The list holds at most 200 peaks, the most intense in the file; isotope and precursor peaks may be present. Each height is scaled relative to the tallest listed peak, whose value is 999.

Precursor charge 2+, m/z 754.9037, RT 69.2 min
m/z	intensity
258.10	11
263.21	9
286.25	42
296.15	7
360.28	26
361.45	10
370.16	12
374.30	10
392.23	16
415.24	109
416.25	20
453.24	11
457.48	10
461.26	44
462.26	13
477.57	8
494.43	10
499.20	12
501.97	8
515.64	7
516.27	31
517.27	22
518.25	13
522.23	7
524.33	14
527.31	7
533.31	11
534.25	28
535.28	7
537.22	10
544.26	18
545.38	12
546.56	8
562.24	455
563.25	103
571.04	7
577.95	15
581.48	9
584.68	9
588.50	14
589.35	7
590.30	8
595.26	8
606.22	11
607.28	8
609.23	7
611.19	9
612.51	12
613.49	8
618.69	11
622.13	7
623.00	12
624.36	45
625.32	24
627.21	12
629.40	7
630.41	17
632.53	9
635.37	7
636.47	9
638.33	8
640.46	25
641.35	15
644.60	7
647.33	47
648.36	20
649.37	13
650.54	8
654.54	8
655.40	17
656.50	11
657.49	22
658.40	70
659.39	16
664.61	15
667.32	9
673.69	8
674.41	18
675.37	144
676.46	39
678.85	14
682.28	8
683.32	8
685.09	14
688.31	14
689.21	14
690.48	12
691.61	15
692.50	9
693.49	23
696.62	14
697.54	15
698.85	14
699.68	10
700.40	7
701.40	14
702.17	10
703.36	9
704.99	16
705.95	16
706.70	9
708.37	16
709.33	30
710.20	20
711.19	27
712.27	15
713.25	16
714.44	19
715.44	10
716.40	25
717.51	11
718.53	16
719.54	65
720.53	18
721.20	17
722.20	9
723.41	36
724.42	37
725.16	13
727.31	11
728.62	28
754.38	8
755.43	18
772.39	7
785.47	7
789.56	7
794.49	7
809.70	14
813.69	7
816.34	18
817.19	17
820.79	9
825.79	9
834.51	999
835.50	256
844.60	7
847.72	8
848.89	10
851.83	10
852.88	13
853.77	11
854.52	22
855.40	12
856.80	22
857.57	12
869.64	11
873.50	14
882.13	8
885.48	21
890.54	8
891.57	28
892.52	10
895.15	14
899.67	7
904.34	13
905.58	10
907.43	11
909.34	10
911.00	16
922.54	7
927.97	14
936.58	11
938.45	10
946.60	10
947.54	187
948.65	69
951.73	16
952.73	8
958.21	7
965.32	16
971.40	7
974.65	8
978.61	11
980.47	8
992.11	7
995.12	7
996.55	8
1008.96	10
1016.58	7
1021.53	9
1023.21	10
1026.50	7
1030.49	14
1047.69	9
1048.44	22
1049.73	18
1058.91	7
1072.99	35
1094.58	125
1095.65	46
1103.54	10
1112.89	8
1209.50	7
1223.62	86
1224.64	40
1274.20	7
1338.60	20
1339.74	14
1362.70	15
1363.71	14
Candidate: [Carbamidomethyl]-LDEFLPIYSQVK - 0.60 or LD[Carbamidomethyl]EFLPIYSQVK - 0.10
Measured neutral mass: 1507.793 Da
Ions assigned (top candidate):
286.25	b(2)
415.24	b(3)
416.25	b(3) iso1
461.26	y(4)
462.26	y(4) iso1
534.25	a(4)
562.24	b(4)
563.25	b(4) iso1
624.36	y(5)
625.32	y(5) iso1
647.33	a(5)
675.37	b(5)
676.46	b(5) iso1
719.54	y(6)-H2O
720.53	y(6)-H2O iso1
834.51	y(7)
835.50	y(7) iso1
885.48	b(7)
947.54	y(8)
948.65	y(8) iso1
1048.44	b(8)
1094.58	y(9)
1095.65	y(9) iso1
1223.62	y(10)
1224.64	y(10) iso1
1338.60	y(11)
1339.74	y(11) iso1

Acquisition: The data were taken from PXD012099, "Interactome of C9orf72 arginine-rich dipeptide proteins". Species sampled: Drosophila melanogaster. Sample details: material: brain (adult neurons); genotype: elavGS-driven polyPR (90-100 repeats) with GSTAP tag; treatment: bait: polyPR; extract: tandem affinity purification (GSTAP). For digestion, trypsin was used. These are CID spectra acquired on LTQ Orbitrap Velos. Fragments were measured at unit resolution, so match them within 0.5 m/z.